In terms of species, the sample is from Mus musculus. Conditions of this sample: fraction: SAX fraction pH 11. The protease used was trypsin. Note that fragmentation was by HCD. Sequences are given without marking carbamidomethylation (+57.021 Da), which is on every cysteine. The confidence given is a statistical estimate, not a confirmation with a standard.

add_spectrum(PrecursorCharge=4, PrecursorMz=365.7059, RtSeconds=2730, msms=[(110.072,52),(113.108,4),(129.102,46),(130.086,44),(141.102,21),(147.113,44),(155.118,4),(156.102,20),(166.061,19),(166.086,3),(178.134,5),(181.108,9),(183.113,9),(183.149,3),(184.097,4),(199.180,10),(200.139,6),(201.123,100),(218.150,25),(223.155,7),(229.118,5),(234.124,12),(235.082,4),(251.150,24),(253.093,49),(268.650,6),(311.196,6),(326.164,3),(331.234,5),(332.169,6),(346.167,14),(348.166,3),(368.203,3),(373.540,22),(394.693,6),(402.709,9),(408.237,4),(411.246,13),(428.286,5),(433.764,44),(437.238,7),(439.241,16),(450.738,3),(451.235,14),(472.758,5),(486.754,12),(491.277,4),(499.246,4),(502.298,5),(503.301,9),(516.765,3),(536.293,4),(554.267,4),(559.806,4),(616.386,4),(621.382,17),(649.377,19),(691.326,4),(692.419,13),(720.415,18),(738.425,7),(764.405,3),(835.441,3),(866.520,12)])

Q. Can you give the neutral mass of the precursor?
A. Computed: 1458.794 Da. Method: (m/z − 1.00728) × 4.

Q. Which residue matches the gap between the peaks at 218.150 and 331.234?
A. Observed difference: 113.084. Matching residue: leucine or isoleucine (L/I). Residue mass: 113.084.

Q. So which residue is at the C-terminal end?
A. Lysine (K).

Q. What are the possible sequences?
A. DIIHDPGRGAPLAK
Posterior probability: 0.99

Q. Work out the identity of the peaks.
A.
110.072,Imm-H
129.102,y(1)-H2O
130.086,y(1)-NH3
147.113,y(1)
200.139,y(2)-H2O
201.123,a(2)
218.150,y(2)
223.155,int IH-CO
229.118,b(2)
251.150,int IH
253.093,int HD
331.234,y(3)
368.203,int PGRG
373.540,y(11)^3
428.286,y(4)
433.764,y(9)^2
439.241,int PGRGA
491.277,y(10)^2
516.765,b(10)^2
536.293,int PGRGAP
559.806,y(11)^2
866.520,y(9)

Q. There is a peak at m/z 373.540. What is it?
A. Assignment for m/z 373.540: y(11)^3, i.e. the last 11 residues (HDPGRGAPLAK), charge 3+.